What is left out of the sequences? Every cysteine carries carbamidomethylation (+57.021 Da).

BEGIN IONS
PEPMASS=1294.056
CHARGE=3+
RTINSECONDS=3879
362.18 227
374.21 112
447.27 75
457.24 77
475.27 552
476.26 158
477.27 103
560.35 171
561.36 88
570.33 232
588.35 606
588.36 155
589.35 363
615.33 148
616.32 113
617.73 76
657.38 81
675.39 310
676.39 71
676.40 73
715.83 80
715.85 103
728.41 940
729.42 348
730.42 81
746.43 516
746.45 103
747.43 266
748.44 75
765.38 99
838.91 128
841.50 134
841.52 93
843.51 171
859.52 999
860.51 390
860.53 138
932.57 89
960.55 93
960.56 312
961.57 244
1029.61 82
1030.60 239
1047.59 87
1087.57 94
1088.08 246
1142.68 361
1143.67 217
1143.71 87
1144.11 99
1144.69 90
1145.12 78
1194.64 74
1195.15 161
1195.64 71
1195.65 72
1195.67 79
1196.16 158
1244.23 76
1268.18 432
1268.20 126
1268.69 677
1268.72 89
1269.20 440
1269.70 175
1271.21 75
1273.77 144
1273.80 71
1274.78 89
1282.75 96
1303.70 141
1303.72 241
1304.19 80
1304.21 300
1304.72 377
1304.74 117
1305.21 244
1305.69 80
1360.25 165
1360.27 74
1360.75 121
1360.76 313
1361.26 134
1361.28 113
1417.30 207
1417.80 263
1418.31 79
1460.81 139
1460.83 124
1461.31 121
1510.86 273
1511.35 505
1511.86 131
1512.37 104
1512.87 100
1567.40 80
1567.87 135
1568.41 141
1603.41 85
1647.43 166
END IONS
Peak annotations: no ion series assigned
Plausible peptides: unassigned
Measured neutral mass: 3879.146 Da

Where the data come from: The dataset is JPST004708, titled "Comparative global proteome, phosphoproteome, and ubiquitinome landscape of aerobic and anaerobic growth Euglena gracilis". The material is from Euglena gracilis. Sample details: strain: NIES-48; material: cells; treatment: anaerobic (sealed, dark, no shaking, 2 days); medium: nitrogen-free modified Cramer-Myers medium pH 3.5; extract: K-epsilon-GG ubiquitin remnant peptide enrichment; method: timsTOF HT, 60 min gradient, DDA. The proteins underwent trypsin digestion. Low-resolution MS/MS; allow 0.5 m/z on fragment masses.